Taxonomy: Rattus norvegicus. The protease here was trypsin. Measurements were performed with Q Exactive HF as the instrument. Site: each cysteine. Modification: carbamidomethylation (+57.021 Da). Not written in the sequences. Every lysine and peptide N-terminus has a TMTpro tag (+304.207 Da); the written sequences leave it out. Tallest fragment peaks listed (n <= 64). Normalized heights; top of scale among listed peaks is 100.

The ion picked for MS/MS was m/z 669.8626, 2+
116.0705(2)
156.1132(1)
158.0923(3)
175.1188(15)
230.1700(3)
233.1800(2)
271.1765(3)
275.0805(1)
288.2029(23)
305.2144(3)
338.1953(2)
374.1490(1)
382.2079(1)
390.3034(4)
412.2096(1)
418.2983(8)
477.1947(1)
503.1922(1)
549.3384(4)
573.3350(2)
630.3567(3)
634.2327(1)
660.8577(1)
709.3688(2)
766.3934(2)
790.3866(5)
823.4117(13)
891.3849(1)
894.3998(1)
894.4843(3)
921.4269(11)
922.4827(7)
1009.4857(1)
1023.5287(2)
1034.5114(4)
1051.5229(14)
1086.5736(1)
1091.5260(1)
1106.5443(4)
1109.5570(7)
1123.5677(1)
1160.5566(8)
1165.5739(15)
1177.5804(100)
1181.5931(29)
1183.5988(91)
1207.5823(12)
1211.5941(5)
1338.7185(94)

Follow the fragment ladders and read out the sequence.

Neutral mass 1337.711 Da (precursor m/z 669.8626, 2+).

y-ion series, C-terminus onward, starting at 19.018 (water plus a proton):
y1 175.1188: +156.1010 = R
y2 288.2029: +113.0841 = L/I
y(n) 573.3350: +285.1321 = a gap (could be E + R, or V + W, in either order)
y(n) 630.3567: +57.0217 = G
y(n) 790.3866: +160.0299 = C(+57.02)
y(n) 921.4269: +131.0403 = M
Last y -> MH+ (whole peptide): 417.29 = L/I with the terminal +304.21

The b ladder begins at 1.007 (a proton) and is read from the N-terminus:
b1 418.2983: +417.2910 = L/I with the terminal +304.21
b2 549.3384: +131.0401 = M
b3 709.3688: +160.0304 = C(+57.02)
b4 766.3934: +57.0246 = G
b5 823.4117: +57.0183 = G
b6 922.4827: +99.0710 = V
b7 1051.5229: +129.0402 = E
Difference between MH+ less water and the last b ion: 269.18 = a gap (could be L/I + R, in either order)

So the match is LMCGGVEIR, and its mass works out to 1337.712 Da. The mass differences alone cannot distinguish L from I.

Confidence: near certain
Fragment ions: 1338.72 is precursor; 288.20 is y2; 175.12 is y1; 1051.52 is b7; 823.41 is b5; 921.43 is y8; 418.30 is b1; 922.48 is b6; 790.39 is y7; 549.34 is b2; 390.30 is a1; 630.36 is y6; 305.21 is cleaved tag; 894.48 is a6; 158.09 is y1-NH3; 271.18 is y2-NH3; 709.37 is b3; 766.39 is b4; 1023.53 is a7; 573.34 is y5; 275.08 is int CGG; 374.15 is int CGGV; 660.86 is precursor-H2O(2+)